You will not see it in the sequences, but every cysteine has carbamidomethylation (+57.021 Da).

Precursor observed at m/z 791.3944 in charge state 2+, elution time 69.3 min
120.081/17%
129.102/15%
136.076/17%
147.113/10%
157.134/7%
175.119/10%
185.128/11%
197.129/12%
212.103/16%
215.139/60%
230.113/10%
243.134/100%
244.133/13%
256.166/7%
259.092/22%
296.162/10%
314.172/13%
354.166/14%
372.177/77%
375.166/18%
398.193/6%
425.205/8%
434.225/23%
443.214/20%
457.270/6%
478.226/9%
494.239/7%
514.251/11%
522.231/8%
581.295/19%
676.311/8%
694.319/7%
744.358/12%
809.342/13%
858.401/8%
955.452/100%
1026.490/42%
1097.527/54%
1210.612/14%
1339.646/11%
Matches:
1) IEEIAAPNYFTADK: 0.99
Modified residues: none | Molecular formula: C72H108N16O24 | Monoisotopic mass: 1580.7722 Da | Backbone bonds with an ion: 10 of 13 | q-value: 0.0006 | Observed mass: 1580.774 Da | Order not fixed by the main ion series: I1-E2, T11-D13
Fragment ions:
  147.113 y1
  434.225 y4
  581.295 y5
  744.358 y6
  858.401 y7
  955.452 y8
  478.226 y8²⁺
  1026.490 y9
  1097.527 y10
  1210.612 y11
  1339.646 y12
  243.134 b2
  372.177 b3
  129.102 y1-H2O
  354.166 b3-H2O
  215.139 a2
  157.134 internal IA-CO
  185.128 internal IA
  212.103 internal PN
  256.166 internal IAA
  259.092 internal EE
  296.162 internal EIA-H2O
  314.172 internal EIA
  375.166 internal PNY
  443.214 internal EEIA
  694.319 internal PNYFTA
  120.081 imm. F
  136.076 imm. Y

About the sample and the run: The sample was taken from Sporothrix sp. Peptides were produced with trypsin as the protease. Spectra were acquired by HCD fragmentation; the instrument was Orbitrap Exploris 480.